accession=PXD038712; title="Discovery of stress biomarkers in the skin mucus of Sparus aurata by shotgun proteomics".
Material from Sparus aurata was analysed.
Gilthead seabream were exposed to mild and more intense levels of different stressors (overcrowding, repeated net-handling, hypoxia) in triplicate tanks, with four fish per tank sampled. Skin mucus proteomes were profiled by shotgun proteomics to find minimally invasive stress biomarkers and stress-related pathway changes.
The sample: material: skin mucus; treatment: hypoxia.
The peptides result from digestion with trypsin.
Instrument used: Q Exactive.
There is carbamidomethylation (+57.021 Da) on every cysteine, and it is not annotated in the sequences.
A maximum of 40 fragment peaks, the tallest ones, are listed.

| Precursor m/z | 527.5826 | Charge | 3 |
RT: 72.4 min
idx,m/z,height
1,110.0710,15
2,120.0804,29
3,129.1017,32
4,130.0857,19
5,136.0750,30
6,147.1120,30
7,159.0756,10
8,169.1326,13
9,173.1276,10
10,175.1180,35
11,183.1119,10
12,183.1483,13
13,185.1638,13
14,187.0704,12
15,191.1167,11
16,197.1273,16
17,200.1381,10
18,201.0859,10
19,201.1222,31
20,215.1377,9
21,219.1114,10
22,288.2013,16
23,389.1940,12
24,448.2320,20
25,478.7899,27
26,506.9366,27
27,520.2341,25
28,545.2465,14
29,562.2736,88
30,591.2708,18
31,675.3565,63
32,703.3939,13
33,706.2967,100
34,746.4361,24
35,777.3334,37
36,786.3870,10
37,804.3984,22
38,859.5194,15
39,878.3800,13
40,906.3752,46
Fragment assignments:
159.0756,internal AD-CO
175.1180,y1
187.0704,internal AD
201.0859,internal AE
288.2013,y2
389.1940,b3
448.2320,y3
520.2341,b4
545.2465,y4-NH3
562.2736,y4
591.2708,b5
675.3565,y5
706.2967,b6
777.3334,b7
786.3870,y6-H2O
804.3984,y6
878.3800,a8
906.3752,b8
Top candidate: RMTMADAELNCIR, confident, 99%
Elemental formula: C62H109N21O21S3 | Precursor error: -0.6 ppm | Share of listed intensity explained: 58% | Bond coverage: 10 of 12 | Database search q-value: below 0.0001 | Protein: Galactose-specific lectin nattectin-like (LOC115584950, A0A671U3V0) | Protein positions: 51-63 | Residues whose order the peaks leave open: R1-T3